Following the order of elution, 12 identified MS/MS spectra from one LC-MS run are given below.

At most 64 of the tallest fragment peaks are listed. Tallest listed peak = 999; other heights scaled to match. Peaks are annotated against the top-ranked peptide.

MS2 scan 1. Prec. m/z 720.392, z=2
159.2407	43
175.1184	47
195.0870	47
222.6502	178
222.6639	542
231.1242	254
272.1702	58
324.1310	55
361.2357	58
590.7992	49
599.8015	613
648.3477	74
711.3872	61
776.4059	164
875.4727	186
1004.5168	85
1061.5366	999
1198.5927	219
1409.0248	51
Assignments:
- y_10, 1061.5366
- y_11²⁺, 599.8015
- y_11, 1198.5927
- y_8, 875.4727
- y_7, 776.4059
- y_9, 1004.5168
- y_6, 648.3477
- prec-H2O²⁺, 711.3872
- y_2, 272.1702
- b_3-H2O, 361.2357
- internal HGE, 324.1310
- y_11-H2O²⁺, 590.7992
- internal HG, 195.0870
- y_1, 175.1184
What it could be:
1. LKHGEVQAFGTPR, probability 0.99
Formula: C64H102N20O18; Protein: glycine--tRNA ligase (KK1_014330, A0A151SVV5); Taxon: Cajanus cajan; Order taken from the database: L1-K2, A8-T11

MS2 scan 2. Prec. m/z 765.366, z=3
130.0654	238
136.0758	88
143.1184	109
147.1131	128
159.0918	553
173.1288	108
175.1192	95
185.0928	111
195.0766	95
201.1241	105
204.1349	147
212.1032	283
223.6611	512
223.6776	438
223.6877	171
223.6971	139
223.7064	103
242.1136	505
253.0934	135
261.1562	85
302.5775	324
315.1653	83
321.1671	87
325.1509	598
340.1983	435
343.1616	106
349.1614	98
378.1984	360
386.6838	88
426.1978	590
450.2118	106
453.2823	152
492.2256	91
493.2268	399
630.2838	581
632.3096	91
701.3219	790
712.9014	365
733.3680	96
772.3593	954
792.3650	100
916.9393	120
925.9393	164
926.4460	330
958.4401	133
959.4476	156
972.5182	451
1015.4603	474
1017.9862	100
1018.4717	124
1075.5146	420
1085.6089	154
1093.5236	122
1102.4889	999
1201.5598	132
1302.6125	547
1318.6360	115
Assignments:
- y_11, 1102.4889
- y_8, 772.3593
- y_7, 701.3219
- b_3-H2O, 325.1509
- b_4-H2O, 426.1978
- y_6, 630.2838
- immonium W, 159.0918
- y_13, 1302.6125
- b_2, 242.1136
- y_10, 1015.4603
- b_10-H2O, 1075.5146
- y_5, 493.2268
- y_4, 378.1984
- y_18²⁺+i, 926.4460
- internal PN, 212.1032
- y_18²⁺, 925.9393
- y_9+i, 959.4476
- y_2, 204.1349
- internal HD, 253.0934
- y_9, 958.4401
- y_12, 1201.5598
- y_1, 147.1131
- y_20-NH3²⁺, 1018.4717
- b_10, 1093.5236
- y_18-H2O²⁺, 916.9393
- b_13-H2O, 1318.6360
- internal TV-CO, 173.1288
- b_3, 343.1616
- internal TPNH, 450.2118
- internal TV, 201.1241
- y_20-H2O²⁺, 1017.9862
- b_7, 792.3650
- internal PNH, 349.1614
- y_8²⁺, 386.6838
- a_3, 315.1653
What it could be:
1. [Acetyl]-AQTTPNHTVTVSGWAAHDSSGK, probability 0.99
Formula: C97H148N30O35; Protein: Cinnamyl alcohol dehydrogenase 6 (KK1_043809, A0A151QXT4); Taxon: Cajanus cajan; Order taken from the database: A1-Q2, P5-H7, T8-V9

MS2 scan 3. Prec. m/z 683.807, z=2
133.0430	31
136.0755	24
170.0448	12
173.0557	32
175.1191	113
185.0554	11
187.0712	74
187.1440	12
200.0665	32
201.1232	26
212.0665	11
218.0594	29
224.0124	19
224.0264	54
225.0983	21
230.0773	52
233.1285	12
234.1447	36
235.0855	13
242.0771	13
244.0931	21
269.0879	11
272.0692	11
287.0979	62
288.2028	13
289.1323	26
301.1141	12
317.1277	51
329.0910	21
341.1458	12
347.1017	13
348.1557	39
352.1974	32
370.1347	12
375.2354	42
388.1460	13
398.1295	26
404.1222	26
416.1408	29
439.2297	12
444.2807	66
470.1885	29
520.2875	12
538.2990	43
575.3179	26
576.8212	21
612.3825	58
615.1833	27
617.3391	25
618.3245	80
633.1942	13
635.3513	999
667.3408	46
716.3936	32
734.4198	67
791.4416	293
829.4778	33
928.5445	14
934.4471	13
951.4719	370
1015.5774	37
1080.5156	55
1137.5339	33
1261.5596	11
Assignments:
- y_5, 635.3513
- y_8, 951.4719
- y_7, 791.4416
- y_1, 175.1191
- y_5-NH3, 618.3245
- internal GE, 187.0712
- y_6, 734.4198
- b_4, 287.0979
- y_9, 1080.5156
- b_3, 230.0773
- internal C[Carbamidomethyl]GV, 317.1277
- y_4, 538.2990
- y_3, 375.2354
- internal PYS, 348.1557
- y_10, 1137.5339
- b_2, 173.0557
- immonium C(cam), 133.0430
- b_5, 416.1408
- internal C[Carbamidomethyl]G, 218.0594
- b_7-H2O, 615.1833
- internal SL, 201.1232
- b_5-H2O, 398.1295
- internal GGEC[Carbamidomethyl], 404.1222
- y_5-H2O, 617.3391
- immonium Y, 136.0755
- internal GEC[Carbamidomethyl]-H2O, 329.0910
- internal GGE, 244.0931
- y_2, 288.2028
- a_5, 388.1460
- internal GEC[Carbamidomethyl], 347.1017
- y_8-NH3, 934.4471
- b_7, 633.1942
- internal GGGE, 301.1141
- y_4-H2O, 520.2875
- b_3-H2O, 212.0665
- b_4-H2O, 269.0879
What it could be:
1. DGGGEC[Carbamidomethyl]GVPYSLR, probability 0.99
Formula: C56H87N17O21S; Protein: Purple acid phosphatase (KK1_020667, A0A151UAS9); Taxon: Cajanus cajan; Order taken from the database: D1-G2
Another precursor seems to contribute: TLHSVLSGGAPLSK, charge 2, m/z 683.89; its peaks: y_2 234.1447, b_3 352.1974, b_4 439.2297, y_4 444.2807, y_8 716.3936, y_9 829.4778, y_10 928.5445, y_11 1015.5774

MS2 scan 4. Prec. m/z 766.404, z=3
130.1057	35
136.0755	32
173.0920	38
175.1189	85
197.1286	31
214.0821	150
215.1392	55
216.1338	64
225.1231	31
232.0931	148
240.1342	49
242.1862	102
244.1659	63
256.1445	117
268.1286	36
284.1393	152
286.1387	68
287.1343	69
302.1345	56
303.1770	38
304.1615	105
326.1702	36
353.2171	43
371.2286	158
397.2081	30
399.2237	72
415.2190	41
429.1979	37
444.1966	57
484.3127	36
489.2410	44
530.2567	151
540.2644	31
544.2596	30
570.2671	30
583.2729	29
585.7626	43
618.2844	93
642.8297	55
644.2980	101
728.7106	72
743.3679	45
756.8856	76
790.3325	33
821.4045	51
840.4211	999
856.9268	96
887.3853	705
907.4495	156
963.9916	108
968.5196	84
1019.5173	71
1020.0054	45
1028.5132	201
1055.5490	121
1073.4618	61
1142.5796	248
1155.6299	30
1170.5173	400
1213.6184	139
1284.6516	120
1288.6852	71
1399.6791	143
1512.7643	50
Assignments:
- y_7, 840.4211
- y_10, 1142.5796
- y_19²⁺, 1028.5132
- b_3, 371.2286
- y_17²⁺, 907.4495
- y_4, 530.2567
- y_13, 1399.6791
- y_11, 1213.6184
- y_9, 1055.5490
- y_12, 1284.6516
- y_18²⁺, 963.9916
- y_2, 304.1615
- b_2, 242.1862
- y_5, 644.2980
- y_16²⁺, 856.9268
- y_1, 175.1189
- y_8, 968.5196
- y_14²⁺, 756.8856
- y_20³⁺, 728.7106
- y_2-NH3, 287.1343
- internal SK, 216.1338
- internal TAE, 302.1345
- internal LT, 215.1392
- y_12²⁺, 642.8297
- y_15²⁺, 821.4045
- y_14, 1512.7643
- y_6, 743.3679
- y_19-NH3²⁺, 1020.0054
- b_3-H2O, 353.2171
- internal ELTA, 415.2190
- internal TA, 173.0920
- internal AELD, 429.1979
- b_4, 484.3127
- internal PV, 197.1286
- b_11, 1155.6299
What it could be:
1. IKELTAELDAASSKPVNPEER, probability 0.99
Formula: C98H165N27O36; Protein: Carbonic anhydrase (KK1_012447, A0A151TGL4); Taxon: Cajanus cajan; Order taken from the database: P18-E19

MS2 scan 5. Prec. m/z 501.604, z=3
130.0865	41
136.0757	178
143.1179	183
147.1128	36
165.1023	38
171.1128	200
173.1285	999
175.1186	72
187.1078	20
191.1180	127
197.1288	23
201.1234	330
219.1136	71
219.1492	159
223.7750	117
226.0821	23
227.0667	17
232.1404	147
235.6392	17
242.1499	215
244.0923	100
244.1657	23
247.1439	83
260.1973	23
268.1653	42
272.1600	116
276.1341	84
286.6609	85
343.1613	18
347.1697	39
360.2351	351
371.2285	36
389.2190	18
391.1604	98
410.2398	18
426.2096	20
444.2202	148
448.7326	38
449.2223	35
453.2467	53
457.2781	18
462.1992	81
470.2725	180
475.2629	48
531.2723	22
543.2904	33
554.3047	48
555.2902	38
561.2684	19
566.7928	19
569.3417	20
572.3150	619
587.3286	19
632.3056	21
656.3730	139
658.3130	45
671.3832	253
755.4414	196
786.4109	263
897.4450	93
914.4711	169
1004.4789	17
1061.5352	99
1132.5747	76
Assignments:
- a_2, 173.1285
- y_5, 572.3150
- y_3, 360.2351
- b_2, 201.1234
- y_7, 786.4109
- y_6, 671.3832
- internal AVA, 242.1499
- internal AV, 171.1128
- internal AV-CO, 143.1179
- y_8, 914.4711
- internal AF-CO, 191.1180
- b_3, 272.1600
- internal QD, 244.0923
- y_9, 1061.5352
- internal FQD, 391.1604
- y_8-NH3, 897.4450
- y_5²⁺, 286.6609
- internal FQ, 276.1341
- internal AFQD, 462.1992
- y_10, 1132.5747
- internal AF, 219.1136
- y_4, 475.2629
- y_5-H2O, 554.3047
- y_1-NH3, 130.0865
- internal AFQ, 347.1697
- y_5-NH3, 555.2902
- y_8-H2O²⁺, 448.7326
- y_1, 147.1128
- b_4, 371.2285
- y_8-NH3²⁺, 449.2223
- internal VP, 197.1288
- a_3, 244.1657
- y_9²⁺, 531.2723
- internal PDGR, 426.2096
- y_10²⁺, 566.7928
- internal QDV, 343.1613
- internal AVAF, 389.2190
What it could be:
1. SLAVAFQDVPDGRK, probability 0.99
Formula: C66H107N19O21; Protein: Plasma membrane ATPase (KK1_027519, A0A151S7C9); Taxon: Cajanus cajan; Order taken from the database: S1-L2, G12-R13

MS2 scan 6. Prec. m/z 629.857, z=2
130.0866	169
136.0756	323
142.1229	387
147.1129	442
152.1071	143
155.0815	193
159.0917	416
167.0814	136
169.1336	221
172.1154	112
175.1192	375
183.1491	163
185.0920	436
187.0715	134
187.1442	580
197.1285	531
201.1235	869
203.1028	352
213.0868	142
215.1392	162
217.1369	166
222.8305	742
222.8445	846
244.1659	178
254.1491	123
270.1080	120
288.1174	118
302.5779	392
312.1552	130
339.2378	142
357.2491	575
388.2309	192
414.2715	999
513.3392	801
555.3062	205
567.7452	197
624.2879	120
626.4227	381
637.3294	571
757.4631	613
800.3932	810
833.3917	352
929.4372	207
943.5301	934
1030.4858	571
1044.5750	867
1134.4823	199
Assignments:
- y_4, 414.2715
- y_9, 943.5301
- y_10, 1044.5750
- y_5, 513.3392
- y_7, 757.4631
- a_2, 187.1442
- y_3, 357.2491
- b_2-H2O, 197.1285
- y_1, 147.1129
- y_6, 626.4227
- y_1-NH3, 130.0866
- b_2, 215.1392
- y_3-H2O, 339.2378
- internal VGP, 254.1491
- internal TGE-H2O, 270.1080
- internal TGE, 288.1174
What it could be:
1. LTTGEMIVGPIK, probability 0.99
Formula: C56H99N13O17S; Protein: Pleiotropic drug resistance protein 3 (KK1_004007, A0A151SSF9); Taxon: Cajanus cajan; Order taken from the database: L1-T2, G4-E5, P10-I11

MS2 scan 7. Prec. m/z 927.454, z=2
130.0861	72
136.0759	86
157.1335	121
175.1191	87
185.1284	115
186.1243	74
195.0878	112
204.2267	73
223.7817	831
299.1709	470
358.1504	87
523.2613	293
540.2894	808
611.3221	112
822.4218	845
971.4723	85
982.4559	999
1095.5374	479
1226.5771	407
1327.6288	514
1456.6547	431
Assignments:
- y_9, 982.4559
- y_8, 822.4218
- y_5, 540.2894
- y_12, 1327.6288
- y_10, 1095.5374
- b_3, 299.1709
- y_13, 1456.6547
- y_11, 1226.5771
- y_5-NH3, 523.2613
- a_2, 157.1335
- b_2, 185.1284
- y_6, 611.3221
- y_1, 175.1191
What it could be:
1. AINVETMIC[Carbamidomethyl]PNAPPGNR, probability 0.99
Formula: C77H128N24O25S2; Protein: demethylphylloquinone reductase (KK1_040351, A0A151R7B7); Taxon: Cajanus cajan; Order taken from the database: A1-I2, P10-N11, P13-N16

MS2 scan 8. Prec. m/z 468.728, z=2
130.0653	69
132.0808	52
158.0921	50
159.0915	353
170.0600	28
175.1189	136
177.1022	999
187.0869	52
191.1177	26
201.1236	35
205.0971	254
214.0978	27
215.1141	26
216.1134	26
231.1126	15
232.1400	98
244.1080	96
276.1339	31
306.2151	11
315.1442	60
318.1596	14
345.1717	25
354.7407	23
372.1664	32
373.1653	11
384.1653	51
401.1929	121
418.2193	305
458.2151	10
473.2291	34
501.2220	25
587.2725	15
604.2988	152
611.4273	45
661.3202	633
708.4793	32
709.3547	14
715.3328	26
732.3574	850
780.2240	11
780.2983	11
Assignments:
- a_2, 177.1022
- y_6, 732.3574
- y_5, 661.3202
- immonium W, 159.0915
- y_3, 418.2193
- b_2, 205.0971
- y_4, 604.2988
- y_1, 175.1189
- y_3-NH3, 401.1929
- y_2, 232.1400
- internal GW, 244.1080
- b_4-H2O, 315.1442
- b_2-H2O, 187.0869
- y_1-NH3, 158.0921
- b_3, 276.1339
- y_6-NH3, 715.3328
- y_2-NH3, 215.1141
- internal GW-CO, 216.1134
- internal WW-CO, 345.1717
- b_5-H2O, 501.2220
- y_4-NH3, 587.2725
- internal WW, 373.1653
What it could be:
1. GFAGWWGR, probability 0.99
Formula: C46H57N13O9; Protein: Rieske domain-containing protein (KK1_034286, A0A151RNW1); Taxon: Cajanus cajan; Order taken from the database: G1-F2

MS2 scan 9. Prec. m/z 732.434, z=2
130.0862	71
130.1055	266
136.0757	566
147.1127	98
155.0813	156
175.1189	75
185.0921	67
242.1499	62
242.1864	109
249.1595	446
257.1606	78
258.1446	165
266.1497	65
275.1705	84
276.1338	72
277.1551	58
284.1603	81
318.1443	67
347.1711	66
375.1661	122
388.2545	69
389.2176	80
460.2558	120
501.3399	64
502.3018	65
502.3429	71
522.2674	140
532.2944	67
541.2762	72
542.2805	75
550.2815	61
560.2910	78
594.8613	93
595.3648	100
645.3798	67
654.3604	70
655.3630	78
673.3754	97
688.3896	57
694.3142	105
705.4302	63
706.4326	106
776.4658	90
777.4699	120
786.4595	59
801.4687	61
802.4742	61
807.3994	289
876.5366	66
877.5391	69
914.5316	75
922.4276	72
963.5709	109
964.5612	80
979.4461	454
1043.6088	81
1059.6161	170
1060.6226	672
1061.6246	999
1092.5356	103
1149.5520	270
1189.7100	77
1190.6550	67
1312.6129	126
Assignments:
- immonium Y, 136.0757
- a_2, 249.1595
- y_10, 1059.6161
- y_2-NH3, 258.1446
- y_1, 147.1127
- y_7, 776.4658
- y_2, 275.1705
- internal PSV, 284.1603
- internal AGFL, 389.2176
- y_2-H2O, 257.1606
- b_11, 1189.7100
- internal AGF, 276.1338
- y_1-NH3, 130.0862
- y_3, 388.2545
- internal PSV-H2O, 266.1497
- b_4, 502.3018
- y_4, 501.3399
- y_6, 705.4302
- b_2, 277.1551
What it could be:
1. YLKPSVAGFLLQK, probability 0.99
Formula: C71H114N16O17; Protein: Phosphoglycerate kinase (KK1_046179, A0A151QRT5); Taxon: Cajanus cajan; Order taken from the database: Y1-L2, S5-V6, G8-F9

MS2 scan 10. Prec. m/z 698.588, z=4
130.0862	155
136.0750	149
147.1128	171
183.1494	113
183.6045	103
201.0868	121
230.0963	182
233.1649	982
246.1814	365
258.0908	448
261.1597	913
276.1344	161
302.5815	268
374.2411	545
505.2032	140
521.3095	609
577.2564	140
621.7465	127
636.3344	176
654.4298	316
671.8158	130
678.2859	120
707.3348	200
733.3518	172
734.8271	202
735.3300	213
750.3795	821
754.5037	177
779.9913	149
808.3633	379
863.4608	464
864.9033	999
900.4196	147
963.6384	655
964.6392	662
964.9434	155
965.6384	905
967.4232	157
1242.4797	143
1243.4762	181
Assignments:
- b_15²⁺, 864.9033
- a_2, 233.1649
- b_2, 261.1597
- y_6, 750.3795
- y_4, 521.3095
- b_3, 374.2411
- y_7, 863.4608
- y_2, 246.1814
- b_12²⁺, 707.3348
- y_5, 636.3344
- y_6-NH3, 733.3518
- y_1, 147.1128
- internal FQ, 276.1344
- y_1-NH3, 130.0862
- b_17²⁺, 964.9434
- b_16²⁺, 900.4196
- internal NDFQ, 505.2032
- b_11²⁺, 671.8158
- internal AE, 201.0868
What it could be:
1. IFILC[Carbamidomethyl]DHDRDGALSDAELNDFQVK, probability 0.99
Formula: C121H187N33O41S; Protein: Mitochondrial Rho GTPase (KK1_007015, A0A151U4Y6); Taxon: Cajanus cajan; Order taken from the database: I1-F2, L4-G11, L13-D15, F21-Q22

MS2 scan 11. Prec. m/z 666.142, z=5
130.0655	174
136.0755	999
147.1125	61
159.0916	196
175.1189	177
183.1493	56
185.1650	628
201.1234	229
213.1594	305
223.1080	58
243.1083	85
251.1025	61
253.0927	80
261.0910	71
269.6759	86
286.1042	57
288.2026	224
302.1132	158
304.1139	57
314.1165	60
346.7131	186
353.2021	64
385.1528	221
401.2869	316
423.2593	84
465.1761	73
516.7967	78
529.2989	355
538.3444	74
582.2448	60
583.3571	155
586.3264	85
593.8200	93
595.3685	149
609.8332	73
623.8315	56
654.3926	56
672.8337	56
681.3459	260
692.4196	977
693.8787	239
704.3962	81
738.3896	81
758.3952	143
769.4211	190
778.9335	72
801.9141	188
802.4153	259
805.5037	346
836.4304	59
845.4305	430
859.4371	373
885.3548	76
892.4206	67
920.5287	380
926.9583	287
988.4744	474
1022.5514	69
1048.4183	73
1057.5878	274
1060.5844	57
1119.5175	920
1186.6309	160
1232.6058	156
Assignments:
- immonium Y, 136.0755
- y_6, 692.4196
- y_15²⁺, 845.4305
- y_8, 920.5287
- y_9²⁺, 529.2989
- y_7, 805.5037
- y_3, 401.2869
- y_16²⁺, 926.9583
- y_9, 1057.5878
- b_11²⁺, 681.3459
- y_14²⁺+i, 802.4153
- y_12²⁺, 693.8787
- internal SL, 201.1234
- y_2, 288.2026
- immonium W, 159.0916
- b_7, 769.4211
- y_14²⁺, 801.9141
- y_6²⁺, 346.7131
- y_1, 175.1189
- y_10, 1186.6309
- internal WD, 302.1132
- b_5, 583.3571
- y_5, 595.3685
- y_13²⁺, 758.3952
- y_10²⁺, 593.8200
- y_4²⁺, 269.6759
- internal NQ, 243.1083
- internal HD, 253.0927
- y_4, 538.3444
- internal YWD, 465.1761
- y_9³⁺, 353.2021
- internal YS, 251.1025
- y_15-H2O²⁺, 836.4304
- internal YS-CO, 223.1080
- internal SSE-H2O, 286.1042
- b_9, 1060.5844
- internal SSE, 304.1139
- b_10²⁺, 623.8315
- b_6, 654.3926
- b_11-NH3²⁺, 672.8337
What it could be:
1. KVNQIADKYWDLYSSESLEHDLPGHLLR, probability 0.99
Formula: C150H228N40O46; Protein: Phospholipase D (KK1_003054, A0A151SPP5); Taxon: Cajanus cajan; Order taken from the database: K1-I5, K8-Y9, S17-L18

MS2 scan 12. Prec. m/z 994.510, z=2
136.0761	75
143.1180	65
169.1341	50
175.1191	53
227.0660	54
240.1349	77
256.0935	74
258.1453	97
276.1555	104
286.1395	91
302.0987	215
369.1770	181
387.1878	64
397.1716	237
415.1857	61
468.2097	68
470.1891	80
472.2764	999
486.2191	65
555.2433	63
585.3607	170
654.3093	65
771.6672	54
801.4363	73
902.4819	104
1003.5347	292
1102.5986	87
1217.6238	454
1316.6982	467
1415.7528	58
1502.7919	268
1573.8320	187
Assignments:
- y_4, 472.2764
- y_12, 1316.6982
- y_11, 1217.6238
- y_9, 1003.5347
- y_14, 1502.7919
- b_4-H2O, 397.1716
- b_3, 302.0987
- y_15, 1573.8320
- y_5, 585.3607
- y_2, 276.1555
- y_8, 902.4819
- y_2-H2O, 258.1453
- internal DGL, 286.1395
- y_10, 1102.5986
- y_7, 801.4363
- b_5-H2O, 468.2097
- b_7-H2O, 654.3093
- b_5, 486.2191
- a_4, 387.1878
- b_6-H2O, 555.2433
- b_4, 415.1857
- y_13, 1415.7528
- b_2-H2O, 227.0660
What it could be:
1. EDGLASVVDVTTSELPVEK, probability 0.99
Formula: C85H142N20O34; Protein: ER membrane protein complex subunit 1 (KK1_011400, A0A151TDP5); Taxon: Cajanus cajan; Order taken from the database: E1-G3, S13-E14, P16-V17, E18-K19

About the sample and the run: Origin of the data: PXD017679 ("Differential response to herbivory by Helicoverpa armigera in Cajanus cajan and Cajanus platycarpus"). The sample under study is from Cajanus cajan. Sample details: material: leaf. Digestion of the proteins employed trypsin. Recorded on Q Exactive HF.